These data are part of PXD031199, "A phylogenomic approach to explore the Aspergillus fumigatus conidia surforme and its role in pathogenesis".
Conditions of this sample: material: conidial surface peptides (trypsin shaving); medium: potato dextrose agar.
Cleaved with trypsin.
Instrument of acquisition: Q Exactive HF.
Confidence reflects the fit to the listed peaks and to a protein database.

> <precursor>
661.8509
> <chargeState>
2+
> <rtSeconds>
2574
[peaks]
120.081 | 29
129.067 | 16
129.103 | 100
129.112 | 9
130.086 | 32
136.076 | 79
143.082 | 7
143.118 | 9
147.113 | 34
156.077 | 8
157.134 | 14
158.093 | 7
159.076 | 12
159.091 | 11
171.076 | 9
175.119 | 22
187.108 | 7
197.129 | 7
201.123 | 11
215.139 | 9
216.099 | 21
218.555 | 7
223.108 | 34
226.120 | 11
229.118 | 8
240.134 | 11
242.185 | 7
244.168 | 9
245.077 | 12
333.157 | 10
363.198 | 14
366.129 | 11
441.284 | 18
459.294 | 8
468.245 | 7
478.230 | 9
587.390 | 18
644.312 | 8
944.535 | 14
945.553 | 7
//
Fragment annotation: 129.103 y1-H2O, 136.076 imm Y, 147.113 y1, 130.086 y1-NH3, 216.099 b3, 587.390 y5, 441.284 y4-H2O, 129.067 b2, 944.535 y8, 366.129 internal SYD, 459.294 y4, 242.185 y2-H2O
Candidates:
- GASYDEIKQAIK | 99%
Chemical formula: C58H95N15O20
Error: -0.4 ppm
Intensity explained: 53%
Neutral mass: 1321.687 Da